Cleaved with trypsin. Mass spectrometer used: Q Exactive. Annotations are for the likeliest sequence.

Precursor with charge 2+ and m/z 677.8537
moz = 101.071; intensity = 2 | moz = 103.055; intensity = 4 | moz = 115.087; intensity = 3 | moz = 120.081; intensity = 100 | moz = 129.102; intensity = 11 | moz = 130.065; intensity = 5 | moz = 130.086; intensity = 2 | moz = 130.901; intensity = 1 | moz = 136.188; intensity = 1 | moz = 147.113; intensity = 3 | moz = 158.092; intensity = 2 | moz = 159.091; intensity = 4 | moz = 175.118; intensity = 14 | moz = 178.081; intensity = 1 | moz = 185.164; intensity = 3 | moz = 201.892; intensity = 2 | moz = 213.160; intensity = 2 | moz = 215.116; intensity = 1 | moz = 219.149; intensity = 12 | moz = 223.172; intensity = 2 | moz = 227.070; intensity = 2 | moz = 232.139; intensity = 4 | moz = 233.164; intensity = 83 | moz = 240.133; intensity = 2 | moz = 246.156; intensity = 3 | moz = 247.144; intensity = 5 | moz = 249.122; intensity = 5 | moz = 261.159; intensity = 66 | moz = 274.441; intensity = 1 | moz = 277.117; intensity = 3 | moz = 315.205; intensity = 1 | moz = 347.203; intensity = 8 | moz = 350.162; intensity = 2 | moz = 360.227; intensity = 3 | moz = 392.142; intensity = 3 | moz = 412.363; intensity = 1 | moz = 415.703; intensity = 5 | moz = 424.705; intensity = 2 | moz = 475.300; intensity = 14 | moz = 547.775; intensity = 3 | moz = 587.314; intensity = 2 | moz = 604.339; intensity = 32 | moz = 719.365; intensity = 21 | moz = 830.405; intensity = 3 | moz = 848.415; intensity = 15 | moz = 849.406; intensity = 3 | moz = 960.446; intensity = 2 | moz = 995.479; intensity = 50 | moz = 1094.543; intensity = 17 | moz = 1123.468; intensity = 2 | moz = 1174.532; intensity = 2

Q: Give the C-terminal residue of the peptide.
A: It is arginine (R).

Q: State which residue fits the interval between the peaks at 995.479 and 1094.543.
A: Taking the difference yields 99.064, in agreement with valine (V), residue mass 99.068.

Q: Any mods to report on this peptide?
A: No modifications to list.

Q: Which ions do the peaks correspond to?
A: y1 +R (175.118) | y2 +A (246.156) | y3 +T (347.203) | y4 +K (475.300) | y5 +E (604.339) | y6 +D (719.365) | y7 +E (848.415) | y7^2 (424.705) | y8 +F (995.479) | y9 +V (1094.543) | y9^2 (547.775) | b2 +FL (261.159) | b3 +V (360.227) | y1-NH3 (158.092) | y5-NH3 (587.314) | y7-H2O (830.405) | y7-H2O^2 (415.703) | a2 (233.164) | LV-CO internal (185.164) | LV internal (213.160) | VF-CO internal (219.149) | VF internal (247.144) | FE-CO internal (249.122) | FE internal (277.117) | FED internal (392.142) | Imm-F (120.081)

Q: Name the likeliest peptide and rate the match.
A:
- FLVFEDEKTAR (almost certain, 99%)

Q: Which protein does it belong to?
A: Translation initiation factor IF-2 (infB, A0A0B6AWK9), residues 376 to 386.

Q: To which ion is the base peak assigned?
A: It is Imm-F at m/z 120.081: the immonium ion of phenylalanine.

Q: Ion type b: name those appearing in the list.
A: b2 and b3.

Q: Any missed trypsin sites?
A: The peptide has 1, after K8.